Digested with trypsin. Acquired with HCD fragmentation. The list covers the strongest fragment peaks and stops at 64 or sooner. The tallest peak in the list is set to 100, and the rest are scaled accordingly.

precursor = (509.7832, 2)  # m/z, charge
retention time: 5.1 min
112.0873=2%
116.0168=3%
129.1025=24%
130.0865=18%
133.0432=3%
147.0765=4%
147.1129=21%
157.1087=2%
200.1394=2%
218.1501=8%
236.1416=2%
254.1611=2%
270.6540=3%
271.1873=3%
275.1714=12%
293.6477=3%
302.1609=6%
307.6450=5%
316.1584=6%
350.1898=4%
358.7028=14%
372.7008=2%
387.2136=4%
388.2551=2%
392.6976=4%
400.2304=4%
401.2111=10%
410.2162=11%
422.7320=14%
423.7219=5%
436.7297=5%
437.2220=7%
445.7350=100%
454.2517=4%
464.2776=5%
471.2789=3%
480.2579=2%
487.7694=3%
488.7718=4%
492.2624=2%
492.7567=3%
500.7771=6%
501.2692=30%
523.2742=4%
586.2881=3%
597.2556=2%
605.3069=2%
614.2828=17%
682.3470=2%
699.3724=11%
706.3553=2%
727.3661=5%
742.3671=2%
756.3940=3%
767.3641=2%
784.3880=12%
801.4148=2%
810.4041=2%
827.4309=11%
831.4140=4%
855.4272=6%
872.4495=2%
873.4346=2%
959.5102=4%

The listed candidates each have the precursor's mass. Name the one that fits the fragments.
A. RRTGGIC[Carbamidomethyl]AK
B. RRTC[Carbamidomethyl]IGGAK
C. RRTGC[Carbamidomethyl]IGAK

Option C. The b and y ions that match come to 10 for A, 10 for B and 14 for C.

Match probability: 0.99
Interpreted peaks: 501.2692 parent-NH3++, 129.1025 y(1)-H2O, 147.1129 y(1), 130.0865 y(1)-NH3, 614.2828 b(5)-NH3, 275.1714 y(3), 784.3880 b(7)-NH3, 401.2111 b(7)++, 218.1501 y(2), 500.7771 parent-H2O++, 316.1584 b(5)++, 855.4272 b(8)-NH3, 307.6450 b(5)-NH3++, 727.3661 b(6)-NH3, 436.7297 b(8)++, 454.2517 b(4)-NH3, 392.6976 b(7)-NH3++, 471.2789 b(4), 133.0432 imm(C(cam)), 200.1394 y(2)-H2O, 372.7008 b(6)++, 605.3069 y(6), 706.3553 y(7), 872.4495 b(8), 388.2551 y(4), 112.0873 imm(R-NH3), 801.4148 b(7), 236.1416 b(4)++